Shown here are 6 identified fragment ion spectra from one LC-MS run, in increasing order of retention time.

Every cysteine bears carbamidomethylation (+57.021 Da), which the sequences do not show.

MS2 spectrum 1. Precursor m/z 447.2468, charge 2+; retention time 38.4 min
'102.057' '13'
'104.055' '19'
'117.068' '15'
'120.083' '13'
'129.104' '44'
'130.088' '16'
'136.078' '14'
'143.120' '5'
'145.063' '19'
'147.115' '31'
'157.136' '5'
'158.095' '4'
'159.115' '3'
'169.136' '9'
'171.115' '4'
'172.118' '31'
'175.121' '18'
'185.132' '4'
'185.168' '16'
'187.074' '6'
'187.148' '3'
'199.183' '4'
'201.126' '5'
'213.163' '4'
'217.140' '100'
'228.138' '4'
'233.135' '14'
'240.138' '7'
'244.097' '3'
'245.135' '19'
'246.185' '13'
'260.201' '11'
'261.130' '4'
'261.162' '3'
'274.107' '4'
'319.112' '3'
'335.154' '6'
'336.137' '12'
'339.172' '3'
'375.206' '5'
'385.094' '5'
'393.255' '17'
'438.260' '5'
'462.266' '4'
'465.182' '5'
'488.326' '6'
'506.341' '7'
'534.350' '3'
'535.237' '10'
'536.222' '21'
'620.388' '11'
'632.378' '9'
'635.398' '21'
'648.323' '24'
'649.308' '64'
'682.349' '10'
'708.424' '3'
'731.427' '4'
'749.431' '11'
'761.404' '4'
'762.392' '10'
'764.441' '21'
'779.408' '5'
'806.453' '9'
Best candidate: SGENIFVK [firm]
Theoretical neutral mass: 892.4654 Da
Matched intensity: 29%
Bond coverage: 7 of 7
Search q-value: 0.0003
Order not fixed by the main ion series: none
Ion assignments:
mz,ion
129.104,y1-18
147.115,y1
145.063,b2
393.255,y3
130.088,y1-17
117.068,a2
120.083,imm(F)
246.185,y2
102.057,imm(E)
620.388,y5
749.431,y6
806.453,y7
506.341,y4
375.206,int. NIF
731.427,y6-18
274.107,b3

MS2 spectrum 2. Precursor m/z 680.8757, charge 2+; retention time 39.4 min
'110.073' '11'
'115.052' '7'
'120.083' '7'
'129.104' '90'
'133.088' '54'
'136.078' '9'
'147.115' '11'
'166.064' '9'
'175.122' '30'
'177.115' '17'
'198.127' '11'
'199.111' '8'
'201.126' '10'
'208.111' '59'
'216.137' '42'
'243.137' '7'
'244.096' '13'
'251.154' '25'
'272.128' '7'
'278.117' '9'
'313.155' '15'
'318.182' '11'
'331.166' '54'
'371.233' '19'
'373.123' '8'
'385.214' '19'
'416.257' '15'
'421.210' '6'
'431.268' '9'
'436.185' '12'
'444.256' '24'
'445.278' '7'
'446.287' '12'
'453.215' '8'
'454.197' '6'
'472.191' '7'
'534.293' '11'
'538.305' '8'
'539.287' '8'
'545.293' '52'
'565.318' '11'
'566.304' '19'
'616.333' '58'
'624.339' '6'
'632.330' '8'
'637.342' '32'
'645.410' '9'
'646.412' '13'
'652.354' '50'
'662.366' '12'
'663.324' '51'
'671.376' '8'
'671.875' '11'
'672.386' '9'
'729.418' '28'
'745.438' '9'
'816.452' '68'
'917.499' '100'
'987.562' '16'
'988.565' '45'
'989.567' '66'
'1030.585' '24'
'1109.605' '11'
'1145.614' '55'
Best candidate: SKDITSIAPAMAR [firm]
Theoretical neutral mass: 1359.7180 Da
Matched intensity: 38%
Bond coverage: 7 of 12
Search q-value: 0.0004
Order not fixed by the main ion series: S1-K2, T5-S6, P9-A12
Ion assignments:
mz,ion
917.499,y9
816.452,b8
616.333,y6
1145.614,y11
331.166,b3
216.137,b2
175.122,y1
729.418,y7
1030.585,y10
444.256,b4
313.155,b3-18
416.257,a4
198.127,b2-18
671.875,precursor-18^2+
201.126,int. SI
199.111,b2-17
632.330,b6

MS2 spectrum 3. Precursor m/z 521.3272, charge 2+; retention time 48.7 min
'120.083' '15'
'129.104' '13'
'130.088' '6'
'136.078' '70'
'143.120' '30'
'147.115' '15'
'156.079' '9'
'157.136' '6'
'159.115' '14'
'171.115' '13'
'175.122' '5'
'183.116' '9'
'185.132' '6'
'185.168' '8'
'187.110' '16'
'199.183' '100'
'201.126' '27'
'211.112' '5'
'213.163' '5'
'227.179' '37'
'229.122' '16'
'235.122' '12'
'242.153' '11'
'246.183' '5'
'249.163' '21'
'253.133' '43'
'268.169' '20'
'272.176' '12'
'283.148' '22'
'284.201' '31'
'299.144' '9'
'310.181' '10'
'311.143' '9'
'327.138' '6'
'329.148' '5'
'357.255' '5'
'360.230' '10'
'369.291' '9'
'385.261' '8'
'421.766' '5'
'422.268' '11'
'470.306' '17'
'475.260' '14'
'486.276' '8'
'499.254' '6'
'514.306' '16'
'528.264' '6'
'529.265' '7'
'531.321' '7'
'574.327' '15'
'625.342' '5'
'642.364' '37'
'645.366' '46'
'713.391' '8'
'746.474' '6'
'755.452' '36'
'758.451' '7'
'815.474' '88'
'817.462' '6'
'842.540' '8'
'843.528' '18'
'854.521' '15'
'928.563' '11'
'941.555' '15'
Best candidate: LLGIAVDNVK [firm]
Theoretical neutral mass: 1040.6230 Da
Matched intensity: 38%
Bond coverage: 9 of 9
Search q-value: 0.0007
Order not fixed by the main ion series: none
Ion assignments:
mz,ion
199.183,a2
815.474,y8
645.366,y6
227.179,b2
284.201,b3
147.115,y1
574.327,y5
475.260,y4
129.104,y1-18
928.563,y9
242.153,int. GIA
360.230,y3
758.451,y7
130.088,y1-17
246.183,y2
329.148,int. VDN
Probably mixed in: VSVLQELPR, 2+, precursor 520.82. Ions: y1 175.122, b2 187.110, y2 272.176, y3 385.261, y4 514.306, y5 642.364, y6 755.452, y7 854.521, y8 941.555

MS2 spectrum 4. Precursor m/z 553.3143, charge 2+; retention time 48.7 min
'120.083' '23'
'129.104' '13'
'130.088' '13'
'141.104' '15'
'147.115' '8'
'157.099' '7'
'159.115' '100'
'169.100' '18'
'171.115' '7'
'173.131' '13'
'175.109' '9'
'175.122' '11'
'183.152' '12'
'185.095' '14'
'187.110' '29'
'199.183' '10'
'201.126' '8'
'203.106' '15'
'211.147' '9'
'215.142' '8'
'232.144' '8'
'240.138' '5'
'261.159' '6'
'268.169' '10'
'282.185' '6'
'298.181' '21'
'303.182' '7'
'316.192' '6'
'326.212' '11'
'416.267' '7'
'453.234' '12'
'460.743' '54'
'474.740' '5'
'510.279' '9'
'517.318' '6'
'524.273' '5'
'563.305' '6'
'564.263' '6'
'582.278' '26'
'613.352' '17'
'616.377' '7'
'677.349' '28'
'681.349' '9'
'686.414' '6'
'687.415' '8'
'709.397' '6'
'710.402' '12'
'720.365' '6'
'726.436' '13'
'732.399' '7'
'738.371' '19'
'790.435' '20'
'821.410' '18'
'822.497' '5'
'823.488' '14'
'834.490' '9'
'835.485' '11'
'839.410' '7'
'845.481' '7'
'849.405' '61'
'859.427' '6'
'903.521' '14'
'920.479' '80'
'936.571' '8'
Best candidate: TTLLNM[+15.9949]LAGR [firm]
Theoretical neutral mass: 1104.5961 Da
Matched intensity: 20%
Bond coverage: 8 of 9
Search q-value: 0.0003
Order not fixed by the main ion series: none
Ion assignments:
mz,ion
677.349,y6
298.181,b3-18
790.435,y7
613.352,y6-64
203.106,b2
903.521,y8
185.095,b2-18
726.436,y7-64
175.122,y1
175.109,a2
232.144,y2
416.267,y4
303.182,y3
316.192,b3
563.305,y5

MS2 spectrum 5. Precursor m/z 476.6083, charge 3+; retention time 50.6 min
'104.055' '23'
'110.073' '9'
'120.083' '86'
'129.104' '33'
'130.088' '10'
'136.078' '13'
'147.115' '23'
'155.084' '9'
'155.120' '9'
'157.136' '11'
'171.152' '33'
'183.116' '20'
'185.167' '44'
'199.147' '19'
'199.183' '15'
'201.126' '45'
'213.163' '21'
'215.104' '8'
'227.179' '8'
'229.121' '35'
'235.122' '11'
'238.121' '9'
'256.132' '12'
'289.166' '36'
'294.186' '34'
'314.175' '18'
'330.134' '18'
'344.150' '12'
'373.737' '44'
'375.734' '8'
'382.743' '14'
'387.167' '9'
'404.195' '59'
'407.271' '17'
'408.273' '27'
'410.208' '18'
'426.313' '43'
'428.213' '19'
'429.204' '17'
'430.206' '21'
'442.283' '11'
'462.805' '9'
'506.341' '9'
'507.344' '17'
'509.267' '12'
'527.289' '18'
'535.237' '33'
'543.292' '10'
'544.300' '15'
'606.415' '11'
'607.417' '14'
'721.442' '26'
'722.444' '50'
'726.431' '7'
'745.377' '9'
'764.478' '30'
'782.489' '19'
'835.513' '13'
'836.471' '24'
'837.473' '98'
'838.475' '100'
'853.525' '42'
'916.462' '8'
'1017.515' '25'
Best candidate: LVVVTDAELFGHK [good]
Theoretical neutral mass: 1426.7820 Da
Matched intensity: 15%
Bond coverage: 4 of 12
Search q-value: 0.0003
Order not fixed by the main ion series: L1-V2, D6-H12
Ion assignments:
mz,ion
120.083,imm(F)
185.167,a2
1017.515,y9
147.115,y1
213.163,b2
130.088,y1-17
110.073,imm(H)
916.462,y8

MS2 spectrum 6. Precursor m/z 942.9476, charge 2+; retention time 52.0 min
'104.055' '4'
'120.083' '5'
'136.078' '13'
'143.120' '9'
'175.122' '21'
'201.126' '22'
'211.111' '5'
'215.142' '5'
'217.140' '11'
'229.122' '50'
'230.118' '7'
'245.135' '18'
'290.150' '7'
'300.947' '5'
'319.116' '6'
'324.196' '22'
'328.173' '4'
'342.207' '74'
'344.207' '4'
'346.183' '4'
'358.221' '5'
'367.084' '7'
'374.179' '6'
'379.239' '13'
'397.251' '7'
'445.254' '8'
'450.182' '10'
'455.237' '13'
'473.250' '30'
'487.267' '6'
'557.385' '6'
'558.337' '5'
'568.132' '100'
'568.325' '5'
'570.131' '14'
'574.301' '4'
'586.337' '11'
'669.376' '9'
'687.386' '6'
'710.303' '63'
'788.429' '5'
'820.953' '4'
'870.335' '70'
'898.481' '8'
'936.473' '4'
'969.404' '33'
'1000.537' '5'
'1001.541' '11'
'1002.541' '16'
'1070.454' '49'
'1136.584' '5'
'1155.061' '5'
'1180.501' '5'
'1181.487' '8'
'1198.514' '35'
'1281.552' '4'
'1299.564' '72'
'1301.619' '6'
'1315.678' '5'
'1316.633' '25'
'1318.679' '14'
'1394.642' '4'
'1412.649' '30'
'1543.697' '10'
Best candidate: EVLMLTQTVCPYCDR [firm]
Theoretical neutral mass: 1883.8580 Da
Matched intensity: 72%
Bond coverage: 12 of 14
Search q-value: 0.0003
Order not fixed by the main ion series: E1-V2, P11-Y12
Ion assignments:
mz,ion
342.207,b3
1299.564,y10
870.335,y6
710.303,y5
229.122,b2
1070.454,y8
1198.514,y9
969.404,y7
473.250,b4
1412.649,y11
201.126,a2
324.196,b3-18
175.122,y1
245.135,int. LM
455.237,b4-18
136.078,imm(Y)
586.337,b5
217.140,int. LM-28
1543.697,y12
450.182,y3
669.376,b6-18
445.254,a4
1181.487,y9-17
898.481,b8-18
290.150,y2
230.118,int. TQ
687.386,b6
215.142,int. LT
568.325,b5-18
558.337,a5
211.111,b2-18
358.221,int. LML
1180.501,y9-18
1281.552,y10-18
1394.642,y11-18
346.183,int. MLT
104.055,imm(M)
344.207,int. VLM
328.173,int. MLT-18

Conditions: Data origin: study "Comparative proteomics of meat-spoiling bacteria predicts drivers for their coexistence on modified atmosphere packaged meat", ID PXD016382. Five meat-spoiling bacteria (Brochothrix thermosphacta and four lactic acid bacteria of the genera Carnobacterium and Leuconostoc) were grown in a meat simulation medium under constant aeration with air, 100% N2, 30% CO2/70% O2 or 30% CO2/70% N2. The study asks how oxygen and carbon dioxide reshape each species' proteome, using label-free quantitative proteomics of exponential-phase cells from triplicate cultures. Experimental condition: material: bacterial cells; medium: meat simulation medium; time: exponential growth phase. Digest: trypsin. Mass spectrometer Q Exactive HF-X, fragmentation HCD.